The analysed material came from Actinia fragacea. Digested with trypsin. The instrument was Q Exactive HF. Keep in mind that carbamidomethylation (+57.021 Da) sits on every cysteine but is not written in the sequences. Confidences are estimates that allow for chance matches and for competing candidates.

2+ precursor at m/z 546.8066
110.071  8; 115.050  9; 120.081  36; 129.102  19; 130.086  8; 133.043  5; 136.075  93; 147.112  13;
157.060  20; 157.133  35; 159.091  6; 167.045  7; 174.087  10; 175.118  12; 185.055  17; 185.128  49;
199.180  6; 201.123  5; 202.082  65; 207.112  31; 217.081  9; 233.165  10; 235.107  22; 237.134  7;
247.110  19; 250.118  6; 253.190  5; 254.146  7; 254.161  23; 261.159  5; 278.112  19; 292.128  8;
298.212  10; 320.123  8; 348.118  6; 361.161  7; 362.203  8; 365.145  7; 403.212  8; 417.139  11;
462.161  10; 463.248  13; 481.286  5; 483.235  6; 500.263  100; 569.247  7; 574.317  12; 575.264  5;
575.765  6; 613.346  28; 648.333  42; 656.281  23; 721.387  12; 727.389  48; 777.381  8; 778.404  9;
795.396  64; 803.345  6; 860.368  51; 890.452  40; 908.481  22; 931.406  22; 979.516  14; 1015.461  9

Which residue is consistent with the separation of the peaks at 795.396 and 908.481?
The peaks are 113.085 apart, matching leucine or isoleucine (L/I) with residue mass 113.084.

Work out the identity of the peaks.
147.112 is y1 +K, 362.203 is y4 +GTG, 463.248 is y5 +T, 648.333 is y7 +GQ, 795.396 is y8 +F, 908.481 is y9 +I, 979.516 is y10 +A, 185.128 is b2 +IA, 298.212 is b3 +I, 129.102 is y1-H2O, 130.086 is y1-NH3, 777.381 is y8-H2O, 157.133 is a2, 120.081 is imm. F

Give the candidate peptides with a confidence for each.
IAIFGQTGTGK (0.99)
Likely co-fragmented peptide: YAGFSSCFR/2 at m/z 547.74, with 175.118 is y1, 235.107 is b2, 292.128 is b3, 569.247 is y4, 656.281 is y5, 803.345 is y6, 860.368 is y7, 931.406 is y8